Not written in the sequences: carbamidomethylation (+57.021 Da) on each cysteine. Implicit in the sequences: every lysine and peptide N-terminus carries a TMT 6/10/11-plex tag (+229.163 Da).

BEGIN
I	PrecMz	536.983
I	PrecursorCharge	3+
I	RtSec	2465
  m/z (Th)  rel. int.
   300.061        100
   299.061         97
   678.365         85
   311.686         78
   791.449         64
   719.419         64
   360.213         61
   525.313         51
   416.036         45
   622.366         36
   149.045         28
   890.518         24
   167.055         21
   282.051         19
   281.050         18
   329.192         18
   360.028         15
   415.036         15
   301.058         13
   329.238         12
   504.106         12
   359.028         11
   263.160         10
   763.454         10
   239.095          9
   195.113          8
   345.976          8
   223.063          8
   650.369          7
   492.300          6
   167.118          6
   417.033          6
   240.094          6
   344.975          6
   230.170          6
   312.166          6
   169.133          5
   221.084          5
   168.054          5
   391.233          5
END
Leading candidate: VYGEIVPPPVPGR (prob. 99%)
Molecular formula: C73[13C]4H122N17[15N]O19
Share of listed intensity explained: 55%
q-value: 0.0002
Fragment matches:
329.192  y3 +PGR
525.313  y5 +PV
263.160  y5++
622.366  y6 +P
311.686  y6++
719.419  y7 +P
360.213  y7++
329.238  b1 +V
492.300  b2 +Y
678.365  b4 +GE
791.449  b5 +I
890.518  b6 +V
312.166  y3-NH3
650.369  a4
763.454  a5
167.118  internal PP-CO
195.113  internal PP
391.233  internal VPPP
230.170  cleaved tag

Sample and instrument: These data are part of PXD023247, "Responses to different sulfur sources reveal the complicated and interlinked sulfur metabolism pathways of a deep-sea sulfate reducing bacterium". Organism: Oceanidesulfovibrio marinus. Sample details: run type: fraction series; strain: CS1; material: cells. Proteolytic enzyme: trypsin. The spectra come from Q Exactive Plus, and fragmentation was by HCD.